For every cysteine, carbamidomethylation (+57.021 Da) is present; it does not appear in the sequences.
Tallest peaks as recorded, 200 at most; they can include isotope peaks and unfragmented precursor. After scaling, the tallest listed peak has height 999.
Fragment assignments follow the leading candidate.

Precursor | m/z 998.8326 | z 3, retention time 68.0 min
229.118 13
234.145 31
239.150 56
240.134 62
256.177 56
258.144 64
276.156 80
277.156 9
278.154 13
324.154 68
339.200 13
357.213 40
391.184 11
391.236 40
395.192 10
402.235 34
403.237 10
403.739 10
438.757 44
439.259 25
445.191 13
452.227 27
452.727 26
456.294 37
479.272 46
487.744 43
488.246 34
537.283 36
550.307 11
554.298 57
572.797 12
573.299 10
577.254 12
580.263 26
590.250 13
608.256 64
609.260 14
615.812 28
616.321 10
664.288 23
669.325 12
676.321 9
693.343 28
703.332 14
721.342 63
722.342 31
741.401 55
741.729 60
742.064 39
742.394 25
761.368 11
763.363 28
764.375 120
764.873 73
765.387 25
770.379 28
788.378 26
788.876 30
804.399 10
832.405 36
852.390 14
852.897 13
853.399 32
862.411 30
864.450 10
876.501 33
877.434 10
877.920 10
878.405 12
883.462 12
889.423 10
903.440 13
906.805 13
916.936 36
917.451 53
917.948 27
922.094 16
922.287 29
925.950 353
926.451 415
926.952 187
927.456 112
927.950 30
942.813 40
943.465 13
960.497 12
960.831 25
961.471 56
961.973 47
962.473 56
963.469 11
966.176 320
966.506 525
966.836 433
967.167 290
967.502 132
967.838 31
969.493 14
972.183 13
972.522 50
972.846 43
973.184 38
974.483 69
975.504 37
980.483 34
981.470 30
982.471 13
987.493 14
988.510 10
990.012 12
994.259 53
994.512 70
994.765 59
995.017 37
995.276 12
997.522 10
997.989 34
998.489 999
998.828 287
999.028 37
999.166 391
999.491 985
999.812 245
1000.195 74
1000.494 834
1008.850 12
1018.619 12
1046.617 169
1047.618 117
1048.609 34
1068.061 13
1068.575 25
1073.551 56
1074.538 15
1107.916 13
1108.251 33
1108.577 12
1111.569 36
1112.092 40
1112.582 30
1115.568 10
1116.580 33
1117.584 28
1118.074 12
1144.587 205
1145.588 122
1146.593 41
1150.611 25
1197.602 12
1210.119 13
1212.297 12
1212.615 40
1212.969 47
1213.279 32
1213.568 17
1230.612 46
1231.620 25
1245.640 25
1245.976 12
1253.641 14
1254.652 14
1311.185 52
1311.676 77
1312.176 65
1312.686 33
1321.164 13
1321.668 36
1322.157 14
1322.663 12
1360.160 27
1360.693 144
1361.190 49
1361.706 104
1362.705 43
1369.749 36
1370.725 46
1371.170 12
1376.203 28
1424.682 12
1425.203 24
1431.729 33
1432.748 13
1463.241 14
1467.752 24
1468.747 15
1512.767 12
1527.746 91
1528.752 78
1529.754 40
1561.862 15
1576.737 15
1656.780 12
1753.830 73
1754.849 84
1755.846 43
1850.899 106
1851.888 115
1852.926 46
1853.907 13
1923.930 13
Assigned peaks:
- y2, 276.156
- y3, 391.184
- y5, 664.288
- y6, 763.363
- y10, 1230.612
- y10 2+, 615.812
- y13, 1527.746
- y13 2+, 764.375
- y14, 1656.780
- y15, 1753.830
- y15 2+, 877.434
- y16, 1850.899
- y16 2+, 925.950
- y17 2+, 961.471
- b2, 256.177
- b5, 577.254
- b7, 761.368
- b8, 832.405
- b9, 903.440
- b9 2+, 452.227
- b10, 974.483
- b10 2+, 487.744
- b11, 1073.551
- b11 2+, 537.283
- b12, 1144.587
- b12 2+, 572.797
- b15, 1467.752
- b26 2+, 1360.160
- b27 2+, 1424.682
- y2-H2O, 258.144
- y10-H2O, 1212.615
- y16-H2O 2+, 916.936
- y26-H3PO4 2+, 1321.164
- b2-NH3, 239.150
- b5-H3PO4, 479.272
- b6-H3PO4, 550.307
- b10-H3PO4, 876.501
- b10-H3PO4 2+, 438.757
- b12-H3PO4, 1046.617
- b14-NH3, 1321.668
- b15-H3PO4, 1369.749
- b26-H3PO4 2+, 1311.185
- parent-H3PO4 3+, 966.176
- parent 3+, 998.828
- PPE internal, 324.154
- AVAP internal, 339.200
- APPE internal, 395.192
- b10-H3PO4 2+ isotope, 439.259
- b9 2+ isotope, 452.727
- b10 2+ isotope, 488.246
- b12 2+ isotope, 573.299
- y13 2+ isotope, 764.873
- y16 2+ isotope, 926.451
- y16 2+ 2nd isotope, 926.952
- y16 2+ 3rd isotope, 927.456
- y17 2+ isotope, 961.973
- y17 2+ 2nd isotope, 962.473
- parent-H3PO4 3+ isotope, 966.506
- parent-H3PO4 3+ 2nd isotope, 966.836
- parent-H3PO4 3+ 3rd isotope, 967.167
- parent 3+ isotope, 999.166
- b12-H3PO4 isotope, 1047.618
- b12 isotope, 1145.588
- b12 2nd isotope, 1146.593
- y10 isotope, 1231.620
- b26-H3PO4 2+ isotope, 1311.676
- b26-H3PO4 2+ 2nd isotope, 1312.176
- b26-H3PO4 2+ 3rd isotope, 1312.686
- b14-NH3 isotope, 1322.663
- b15 isotope, 1468.747
- y13 isotope, 1528.752
- y13 2nd isotope, 1529.754
- y16 isotope, 1851.888
Top hit: VRPGS[Phospho]ALAAAVAPPEPAEPVRDVSWDEK
Estimated confidence: fairly confident
Elemental formula: C129H205N36O44P
Calculated mass: 2993.4648 Da
Precursor error: +3.7 ppm
Share of listed intensity explained: 49%
Backbone bonds with an ion: 17 of 27
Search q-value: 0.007
Species: Homo sapiens
Order not fixed by the main ion series: V1-R2, P3-S5, A6-L7, P16-E18, P19-D22, S24-W25

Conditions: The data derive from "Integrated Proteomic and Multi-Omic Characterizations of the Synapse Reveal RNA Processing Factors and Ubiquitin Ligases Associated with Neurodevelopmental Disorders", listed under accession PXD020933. Species in the dataset: Homo sapiens and Mus musculus. The study maps the composition of the excitatory synapse by proteomics of postsynaptic density (PSD) preparations from human iPSC-derived induced neurons and third-trimester fetal human cortex. It also maps the interactors of the neurodevelopmental disorder proteins CUL3 and DDX3X by immunoprecipitation from adult mouse cortex, with IgG as control. Recorded for this sample: strain: hiPSC-derived induced neurons; material: induced neurons; time: 3 weeks; extract: postsynaptic density fraction. enzyme=trypsin. Acquisition: HCD on Q Exactive.